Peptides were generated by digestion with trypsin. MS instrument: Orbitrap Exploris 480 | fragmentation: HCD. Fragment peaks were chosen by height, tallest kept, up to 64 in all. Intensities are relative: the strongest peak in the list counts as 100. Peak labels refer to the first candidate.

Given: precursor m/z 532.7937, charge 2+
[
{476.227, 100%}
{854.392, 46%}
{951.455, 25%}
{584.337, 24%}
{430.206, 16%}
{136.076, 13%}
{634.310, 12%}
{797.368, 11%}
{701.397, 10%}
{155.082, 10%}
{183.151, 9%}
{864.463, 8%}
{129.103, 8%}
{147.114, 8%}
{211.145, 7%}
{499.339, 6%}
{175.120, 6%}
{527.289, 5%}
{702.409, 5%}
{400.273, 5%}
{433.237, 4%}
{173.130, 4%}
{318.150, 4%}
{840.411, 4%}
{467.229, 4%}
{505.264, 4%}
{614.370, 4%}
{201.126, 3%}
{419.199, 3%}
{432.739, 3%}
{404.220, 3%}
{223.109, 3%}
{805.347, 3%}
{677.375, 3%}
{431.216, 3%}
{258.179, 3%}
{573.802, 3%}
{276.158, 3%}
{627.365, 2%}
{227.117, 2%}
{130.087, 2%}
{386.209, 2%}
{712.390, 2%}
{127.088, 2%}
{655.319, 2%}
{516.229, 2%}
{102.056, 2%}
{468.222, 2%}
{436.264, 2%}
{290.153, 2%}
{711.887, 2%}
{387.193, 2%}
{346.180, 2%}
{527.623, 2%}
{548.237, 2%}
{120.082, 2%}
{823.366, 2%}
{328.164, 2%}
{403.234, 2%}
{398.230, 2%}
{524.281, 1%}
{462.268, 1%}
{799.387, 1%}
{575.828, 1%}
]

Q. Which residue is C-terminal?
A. It is arginine (R).

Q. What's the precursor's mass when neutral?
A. 1063.573 Da, obtained as 2 × (m/z − 1.00728).

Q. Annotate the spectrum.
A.
ion	m/z
y1 +R	175.120
y3 +PK	400.273
y4 +V	499.339
y5 +D	614.370
y6 +S	701.397
y7 +Y	864.463
y7^2	432.739
b2 +LS	201.126
b3-H2O	346.180
b5-H2O	548.237
a2	173.130
p-NH3^2	524.281
imm Y	136.076

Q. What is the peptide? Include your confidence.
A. LSYSDVPKR
ID confidence: 99%